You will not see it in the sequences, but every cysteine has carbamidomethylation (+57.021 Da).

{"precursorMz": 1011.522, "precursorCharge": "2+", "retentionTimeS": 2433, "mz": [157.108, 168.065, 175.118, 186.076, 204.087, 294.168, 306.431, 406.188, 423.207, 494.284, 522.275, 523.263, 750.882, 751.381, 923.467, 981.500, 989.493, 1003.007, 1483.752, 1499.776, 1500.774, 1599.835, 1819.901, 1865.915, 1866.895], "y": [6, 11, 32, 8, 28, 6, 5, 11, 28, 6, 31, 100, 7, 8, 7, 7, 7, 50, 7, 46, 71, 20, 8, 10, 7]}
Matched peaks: y1 +R at 175.118 | y4 +NAY at 523.263 | y8 at 923.467 | y13 at 1500.774 | y13^2 at 750.882 | y14 +V at 1599.835 | y16 +HE at 1865.915 | b2 +RH at 294.168 | b3 +E at 423.207 | b4 +V at 522.275 | b13 at 1499.776 | y1-18 at 157.108 | y13-17 at 1483.752 | b3-17 at 406.188 | a4 at 494.284 | parent-17^2 at 1003.007 | y13^2 M+1 at 751.381
ID: RHEVPPHVFAITDNAYR - 90%
Calculated monoisotopic mass: 2021.0231 Da; Matched intensity: 84%; Backbone bonds with an ion: 7 of 16; Neutral mass: 2021.029 Da; Residues the ladder does not order: P5-F9, A10-D13, N14-Y16

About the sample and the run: Source organism: Dreissena polymorpha. Digestion protease: trypsin. Mass spectrometer used: Q Exactive.